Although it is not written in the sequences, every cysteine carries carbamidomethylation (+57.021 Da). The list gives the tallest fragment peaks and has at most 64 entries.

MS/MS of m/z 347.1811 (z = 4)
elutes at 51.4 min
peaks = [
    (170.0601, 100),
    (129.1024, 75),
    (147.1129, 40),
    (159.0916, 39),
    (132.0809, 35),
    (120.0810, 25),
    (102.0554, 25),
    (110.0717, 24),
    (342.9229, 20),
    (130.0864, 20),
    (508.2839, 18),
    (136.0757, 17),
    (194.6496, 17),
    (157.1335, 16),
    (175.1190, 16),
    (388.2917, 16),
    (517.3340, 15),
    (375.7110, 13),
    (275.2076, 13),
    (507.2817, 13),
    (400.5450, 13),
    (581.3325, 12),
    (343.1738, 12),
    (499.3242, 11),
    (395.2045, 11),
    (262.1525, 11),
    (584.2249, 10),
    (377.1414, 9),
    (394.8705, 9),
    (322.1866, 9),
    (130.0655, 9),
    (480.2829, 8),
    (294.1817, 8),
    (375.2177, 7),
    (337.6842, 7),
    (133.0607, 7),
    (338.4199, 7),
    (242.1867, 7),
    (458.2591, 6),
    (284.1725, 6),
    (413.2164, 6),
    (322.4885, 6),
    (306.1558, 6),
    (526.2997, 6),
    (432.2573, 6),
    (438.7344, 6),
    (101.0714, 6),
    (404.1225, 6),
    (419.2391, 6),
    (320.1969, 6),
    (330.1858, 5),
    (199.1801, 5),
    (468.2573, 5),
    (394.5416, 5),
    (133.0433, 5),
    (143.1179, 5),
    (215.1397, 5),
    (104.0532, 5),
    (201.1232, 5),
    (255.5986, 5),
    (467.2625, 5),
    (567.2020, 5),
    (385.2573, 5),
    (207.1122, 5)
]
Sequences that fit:
1) WCAHTNVELKK (high)
PTMs: only the fixed ones | Error: +2.3 ppm | Matched intensity: 41% | Organism: Homo sapiens | Observed mass: 1384.695 Da | Stretches of unproven order: C2-V7
What each peak is:
129.10: y1-H2O
147.11: y1
159.09: imm. W
102.06: imm. E
110.07: imm. H
342.92: parent-NH3(4+)
130.09: y1-NH3
194.65: y3(2+)
388.29: y3
517.33: y4
275.21: y2
400.55: y10(3+)
343.17: parent-NH3(4+)+i
499.32: y4-H2O
377.14: b6-NH3(2+)
133.04: imm. C(cam)

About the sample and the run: The sample was sourced from Homo sapiens. Sample details: material: glioblastoma cell line cells. Acquired with HCD fragmentation.